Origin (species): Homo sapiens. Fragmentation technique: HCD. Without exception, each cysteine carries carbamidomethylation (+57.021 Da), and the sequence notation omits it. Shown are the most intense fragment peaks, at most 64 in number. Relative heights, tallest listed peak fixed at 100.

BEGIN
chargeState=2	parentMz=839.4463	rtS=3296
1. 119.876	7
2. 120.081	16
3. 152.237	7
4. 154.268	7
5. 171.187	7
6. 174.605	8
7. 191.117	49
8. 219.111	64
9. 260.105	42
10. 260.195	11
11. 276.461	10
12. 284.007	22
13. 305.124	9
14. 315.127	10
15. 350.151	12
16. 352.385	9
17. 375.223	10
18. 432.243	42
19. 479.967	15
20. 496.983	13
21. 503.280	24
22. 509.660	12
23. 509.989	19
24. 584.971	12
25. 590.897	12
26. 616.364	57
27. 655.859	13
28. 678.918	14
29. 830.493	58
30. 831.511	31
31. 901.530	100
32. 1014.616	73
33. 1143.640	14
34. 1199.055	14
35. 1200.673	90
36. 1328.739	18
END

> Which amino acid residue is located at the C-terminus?
The residue is lysine (K).

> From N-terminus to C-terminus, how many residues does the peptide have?
Peptide length = 16 residues.

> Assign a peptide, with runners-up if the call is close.
AFMQGEIATILAGDIK
How sure: firm

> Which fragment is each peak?
y2 260.195
y3 375.223
y4 432.243
y5 503.280
y6 616.364
y8 830.493
y9 901.530
y10 1014.616
y12 1200.673
y13 1328.739
b2 219.111
b3 350.151
y13-H2O 2+ 655.859
a2 191.117
int MQ 260.105
int QGE 315.127
F immonium 120.081

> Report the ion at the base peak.
Assignment for m/z 901.530: y9, i.e. the last 9 residues (ATILAGDIK), charge 1+.